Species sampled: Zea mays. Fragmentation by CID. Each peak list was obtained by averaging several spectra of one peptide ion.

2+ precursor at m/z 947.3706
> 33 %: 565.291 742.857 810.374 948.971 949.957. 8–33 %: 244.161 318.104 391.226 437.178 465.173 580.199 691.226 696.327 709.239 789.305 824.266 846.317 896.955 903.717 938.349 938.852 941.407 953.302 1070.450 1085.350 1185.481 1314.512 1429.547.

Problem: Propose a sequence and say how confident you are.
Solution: MADFDEDEMNMSSFPK
P(correct): 99%

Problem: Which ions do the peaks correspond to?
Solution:
- y2, 244.16
- y3, 391.23
- y5, 565.29
- y6, 696.33
- y7, 810.37
- y8, 941.41
- y9, 1070.45
- y10, 1185.48
- y11, 1314.51
- y12, 1429.55
- y14(2+), 846.32
- b3, 318.10
- b4, 465.17
- b5, 580.20
- b6, 709.24
- b7, 824.27
- b8, 953.30
- b6-H2O, 691.23
- a4, 437.18
- p-H2O(2+), 938.35
- p-NH3(2+), 938.85